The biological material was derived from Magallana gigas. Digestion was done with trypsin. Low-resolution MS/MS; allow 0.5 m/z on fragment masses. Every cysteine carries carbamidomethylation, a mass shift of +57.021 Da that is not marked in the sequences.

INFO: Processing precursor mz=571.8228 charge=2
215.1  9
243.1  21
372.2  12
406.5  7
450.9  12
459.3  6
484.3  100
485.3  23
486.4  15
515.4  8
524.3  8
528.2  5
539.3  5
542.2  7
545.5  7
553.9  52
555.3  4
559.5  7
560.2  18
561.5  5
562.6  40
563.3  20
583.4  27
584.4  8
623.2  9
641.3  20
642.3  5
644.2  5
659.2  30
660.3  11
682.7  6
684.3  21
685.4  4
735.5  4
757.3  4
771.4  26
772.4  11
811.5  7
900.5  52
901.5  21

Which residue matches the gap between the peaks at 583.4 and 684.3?
The separation is 100.9, consistent with threonine (T) at residue mass 101.0.

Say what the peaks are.
215.1 -> a2; 243.1 -> b2; 372.2 -> b3; 450.9 -> y8²⁺; 459.3 -> b4; 484.3 -> y4; 485.3 -> y4 13C; 515.4 -> y9²⁺; 542.2 -> b5-H2O; 560.2 -> b5; 562.6 -> prec-H2O²⁺; 583.4 -> y5; 584.4 -> y5 13C; 641.3 -> b6-H2O; 642.3 -> b6-H2O 13C; 659.2 -> b6; 660.3 -> b6 13C; 684.3 -> y6; 685.4 -> y6 13C; 771.4 -> y7; 772.4 -> y7 13C; 900.5 -> y8; 901.5 -> y8 13C

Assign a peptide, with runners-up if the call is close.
{"LEESTVPIVR": 0.99}

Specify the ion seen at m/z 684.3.
m/z 684.3 is assigned as y6, that is, the last 6 residues (TVPIVR), charge 1+.

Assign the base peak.
The signal at m/z 484.3 is annotated y4: the last 4 residues (PIVR), charge 1+.

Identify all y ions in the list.
y4, y5, y6, y7, y8 and y9.

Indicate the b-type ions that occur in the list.
b2, b3, b4, b5 and b6.